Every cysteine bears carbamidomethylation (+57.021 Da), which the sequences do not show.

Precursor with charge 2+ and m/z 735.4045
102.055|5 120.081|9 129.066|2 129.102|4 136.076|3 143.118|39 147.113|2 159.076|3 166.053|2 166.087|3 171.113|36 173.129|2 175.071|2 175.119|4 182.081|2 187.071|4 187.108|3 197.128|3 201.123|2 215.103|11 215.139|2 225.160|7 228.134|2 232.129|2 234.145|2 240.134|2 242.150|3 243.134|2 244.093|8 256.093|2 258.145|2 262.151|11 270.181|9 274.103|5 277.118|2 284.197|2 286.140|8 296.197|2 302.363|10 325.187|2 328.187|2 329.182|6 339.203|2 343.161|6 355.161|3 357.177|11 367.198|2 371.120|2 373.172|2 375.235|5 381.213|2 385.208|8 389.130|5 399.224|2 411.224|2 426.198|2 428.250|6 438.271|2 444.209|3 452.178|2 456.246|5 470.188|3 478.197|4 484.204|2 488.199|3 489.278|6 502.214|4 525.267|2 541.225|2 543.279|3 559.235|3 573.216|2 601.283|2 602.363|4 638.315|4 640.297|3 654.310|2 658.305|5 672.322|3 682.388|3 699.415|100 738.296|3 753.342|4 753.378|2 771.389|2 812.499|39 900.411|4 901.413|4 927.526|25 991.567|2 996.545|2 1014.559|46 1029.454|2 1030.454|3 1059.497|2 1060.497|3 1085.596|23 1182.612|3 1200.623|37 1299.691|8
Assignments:
m/z 143.12: a2
m/z 159.08: AS internal
m/z 171.11: b2
m/z 173.13: IS-CO internal
m/z 175.12: y1
m/z 187.07: DA internal
m/z 187.11: VD-CO internal
m/z 201.12: IS internal
m/z 215.10: VD internal
m/z 228.13: LN internal
m/z 256.09: DAS-H2O internal
m/z 262.15: y2
m/z 270.18: b3
m/z 274.10: DAS internal
m/z 286.14: VDA internal
m/z 325.19: PLN internal
m/z 328.19: IVD internal
m/z 367.20: b4-H2O
m/z 373.17: VDAS internal
m/z 375.24: y3
m/z 385.21: b4
m/z 389.13: DASD internal
m/z 399.22: IVDA internal
m/z 428.25: a5
m/z 438.27: LPLN internal
m/z 456.25: b5
m/z 489.28: y4
m/z 525.27: b6-H2O
m/z 543.28: b6
m/z 602.36: y5
m/z 640.30: b7-H2O
m/z 658.31: b7
m/z 682.39: y6-NH3
m/z 699.42: y6
m/z 753.38: b8-H2O
m/z 771.39: b8
m/z 812.50: y7
m/z 927.53: y8
m/z 996.55: y9-H2O
m/z 1014.56: y9
m/z 1085.60: y10
m/z 1182.61: y11-H2O
m/z 1200.62: y11
m/z 1299.69: y12
Best match: GIVDASDLPLNISR
Conf.: near certain, 99%
Mods: none | Theoretical neutral mass: 1468.7886 Da | Precursor mass error: +4.0 ppm | Matched intensity: 73% | Bond coverage: 12 of 13 | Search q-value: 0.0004 | Species: Legionella pneumophila | Stretches of unproven order: G1-I2

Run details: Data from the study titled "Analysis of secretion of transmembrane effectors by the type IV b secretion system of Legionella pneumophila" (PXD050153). Sample species: Legionella pneumophila. Enzyme used for proteolysis: trypsin. Acquisition: HCD on Q Exactive.